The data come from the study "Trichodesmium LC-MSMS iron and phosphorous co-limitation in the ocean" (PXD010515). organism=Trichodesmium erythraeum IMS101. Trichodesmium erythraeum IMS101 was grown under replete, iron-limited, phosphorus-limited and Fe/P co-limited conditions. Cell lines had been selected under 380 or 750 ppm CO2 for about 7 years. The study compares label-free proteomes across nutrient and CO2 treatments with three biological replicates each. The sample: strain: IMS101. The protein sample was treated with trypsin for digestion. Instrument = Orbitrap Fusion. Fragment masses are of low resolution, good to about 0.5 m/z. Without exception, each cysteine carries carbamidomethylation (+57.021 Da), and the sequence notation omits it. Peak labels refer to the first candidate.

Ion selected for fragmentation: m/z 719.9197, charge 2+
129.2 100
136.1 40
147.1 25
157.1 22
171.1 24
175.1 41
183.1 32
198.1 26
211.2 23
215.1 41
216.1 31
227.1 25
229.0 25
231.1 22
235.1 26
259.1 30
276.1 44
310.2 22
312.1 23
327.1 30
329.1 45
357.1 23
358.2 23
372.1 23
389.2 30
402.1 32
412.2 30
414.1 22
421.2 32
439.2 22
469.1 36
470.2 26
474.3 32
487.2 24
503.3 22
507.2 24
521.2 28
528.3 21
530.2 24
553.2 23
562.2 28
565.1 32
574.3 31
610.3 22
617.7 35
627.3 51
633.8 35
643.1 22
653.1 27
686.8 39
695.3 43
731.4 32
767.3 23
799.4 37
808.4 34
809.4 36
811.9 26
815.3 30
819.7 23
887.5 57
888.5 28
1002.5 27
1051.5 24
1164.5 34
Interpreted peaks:
147.1 y1 +K
521.2 y5
695.3 y7 +SS
808.4 y8 +L
276.1 b2 +FK
389.2 b3 +L
129.2 y1-H2O
503.3 y5-H2O
259.1 b2-NH3
372.1 b3-NH3
Call: FKLEILSSGGIFK
Posterior probability: 0.90
Modifications: none | Calculated monoisotopic mass: 1437.8232 Da | Precursor error: +1.2 ppm | Matched intensity: 19% | Bond coverage: 6 of 12